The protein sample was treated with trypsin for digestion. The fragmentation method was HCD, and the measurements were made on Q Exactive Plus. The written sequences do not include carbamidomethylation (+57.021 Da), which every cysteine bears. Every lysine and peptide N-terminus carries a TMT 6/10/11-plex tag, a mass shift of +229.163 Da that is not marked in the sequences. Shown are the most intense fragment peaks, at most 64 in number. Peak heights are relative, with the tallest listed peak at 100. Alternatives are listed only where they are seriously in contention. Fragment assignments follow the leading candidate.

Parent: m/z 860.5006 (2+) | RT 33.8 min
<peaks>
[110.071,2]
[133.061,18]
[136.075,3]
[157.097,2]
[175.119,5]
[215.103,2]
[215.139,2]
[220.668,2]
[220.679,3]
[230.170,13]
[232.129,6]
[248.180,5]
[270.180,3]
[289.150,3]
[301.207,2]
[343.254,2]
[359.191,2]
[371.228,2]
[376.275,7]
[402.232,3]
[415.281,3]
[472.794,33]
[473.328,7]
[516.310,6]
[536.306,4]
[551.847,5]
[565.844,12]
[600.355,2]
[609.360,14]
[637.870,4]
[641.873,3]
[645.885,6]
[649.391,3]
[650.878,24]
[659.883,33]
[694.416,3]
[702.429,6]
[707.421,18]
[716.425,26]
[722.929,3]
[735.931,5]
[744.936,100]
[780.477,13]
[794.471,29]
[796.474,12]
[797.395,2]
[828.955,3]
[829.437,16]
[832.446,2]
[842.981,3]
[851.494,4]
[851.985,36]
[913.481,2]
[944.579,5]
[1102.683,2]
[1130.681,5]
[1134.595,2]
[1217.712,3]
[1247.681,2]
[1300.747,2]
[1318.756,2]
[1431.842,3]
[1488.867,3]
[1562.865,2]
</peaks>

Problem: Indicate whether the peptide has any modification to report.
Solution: No reportable modification.

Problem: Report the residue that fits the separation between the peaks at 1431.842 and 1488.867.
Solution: Spacing 57.025 -> glycine (G), residue mass 57.021.

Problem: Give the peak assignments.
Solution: 133.061 -> y1 +N, 232.129 -> y2 +V, 289.150 -> y3 +G, 402.232 -> y4 +L, 343.254 -> b1 +L, 944.579 -> b4 +KED, 1130.681 -> b6 +SV, 565.844 -> b6^2+, 1217.712 -> b7 +S, 609.360 -> b7^2+, 1318.756 -> b8 +T, 659.883 -> b8^2+, 1431.842 -> b9 +L, 716.425 -> b9^2+, 1488.867 -> b10 +G, 744.936 -> b10^2+, 794.471 -> b11^2+ +V, 215.103 -> y2-NH3, 600.355 -> b7-H2O^2+, 1300.747 -> b8-H2O, 650.878 -> b8-H2O^2+, 707.421 -> b9-H2O^2+, 735.931 -> b10-H2O^2+, 1102.683 -> a6, 851.494 -> p-H2O^2+, 851.985 -> p-NH3^2+, 157.097 -> internal GV, 215.139 -> internal TL, 270.180 -> internal LGV, 359.191 -> internal STLG, 371.228 -> internal TLGV, 230.170 -> intact tag

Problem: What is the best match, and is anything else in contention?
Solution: LKEDSVSTLGVN
Match probability: 99%

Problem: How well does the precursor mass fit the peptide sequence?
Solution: The expected m/z is 860.4983, making the error +2.7 ppm.

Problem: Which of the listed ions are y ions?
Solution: y1, y2, y3 and y4.

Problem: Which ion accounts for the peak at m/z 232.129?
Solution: The ion at m/z 232.129 is y2, corresponding to the last 2 residues (VN), charge 1+.

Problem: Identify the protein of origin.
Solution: Beta sliding clamp (DQK91_03980, A0A6P1ZNG6), residues 259 to 270.